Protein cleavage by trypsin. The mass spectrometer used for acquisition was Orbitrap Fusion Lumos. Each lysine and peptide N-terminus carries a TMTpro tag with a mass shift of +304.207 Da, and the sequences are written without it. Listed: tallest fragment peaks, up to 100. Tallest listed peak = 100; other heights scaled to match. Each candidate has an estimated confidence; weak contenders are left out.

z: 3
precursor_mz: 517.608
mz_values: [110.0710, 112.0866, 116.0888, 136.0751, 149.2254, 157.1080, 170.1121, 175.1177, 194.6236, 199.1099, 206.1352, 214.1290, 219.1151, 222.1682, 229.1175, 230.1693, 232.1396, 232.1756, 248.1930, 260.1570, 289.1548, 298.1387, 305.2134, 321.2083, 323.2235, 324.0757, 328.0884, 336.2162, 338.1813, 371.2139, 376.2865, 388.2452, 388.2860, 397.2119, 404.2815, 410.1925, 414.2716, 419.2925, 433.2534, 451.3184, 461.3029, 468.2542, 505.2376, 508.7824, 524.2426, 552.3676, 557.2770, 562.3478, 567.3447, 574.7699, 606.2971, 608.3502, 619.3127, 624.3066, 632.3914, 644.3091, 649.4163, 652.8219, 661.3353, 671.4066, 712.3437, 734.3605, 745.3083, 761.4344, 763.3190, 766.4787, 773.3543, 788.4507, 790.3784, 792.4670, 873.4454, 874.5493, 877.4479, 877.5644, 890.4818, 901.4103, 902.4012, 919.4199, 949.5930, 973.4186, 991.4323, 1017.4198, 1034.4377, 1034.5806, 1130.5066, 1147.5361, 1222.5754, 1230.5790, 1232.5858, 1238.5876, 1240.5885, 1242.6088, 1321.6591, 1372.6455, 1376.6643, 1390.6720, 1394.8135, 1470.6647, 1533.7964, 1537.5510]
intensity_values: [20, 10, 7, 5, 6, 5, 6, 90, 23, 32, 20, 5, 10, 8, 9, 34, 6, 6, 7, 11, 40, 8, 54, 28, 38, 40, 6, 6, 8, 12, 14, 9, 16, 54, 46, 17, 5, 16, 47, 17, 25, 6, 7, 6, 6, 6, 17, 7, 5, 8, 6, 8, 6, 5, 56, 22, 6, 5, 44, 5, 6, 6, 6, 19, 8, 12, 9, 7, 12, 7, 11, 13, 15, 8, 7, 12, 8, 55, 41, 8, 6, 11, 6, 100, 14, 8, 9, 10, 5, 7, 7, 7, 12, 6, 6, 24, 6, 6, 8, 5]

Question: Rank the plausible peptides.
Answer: VLDEESGEGRR (99%)

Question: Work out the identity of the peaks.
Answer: 175.12 y1+ +R | 194.62 y3++ +GR | 661.34 y6+ +SGE | 790.38 y7+ +E | 919.42 y8+ +E | 1034.44 y9+ +D | 1147.54 y10+ +L | 404.28 b1+ +V | 632.39 b3+ +LD | 761.43 b4+ +E | 890.48 b5+ +E | 157.11 y1-H2O+ | 371.21 y3-NH3+ | 557.28 y5-NH3+ | 644.31 y6-NH3+ | 773.35 y7-NH3+ | 901.41 y8-H2O+ | 902.40 y8-NH3+ | 1017.42 y9-NH3+ | 1130.51 y10-NH3+ | 376.29 a1+ | 112.09 imm R-NH3 | 305.21 intact tag

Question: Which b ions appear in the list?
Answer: b1, b3, b4 and b5.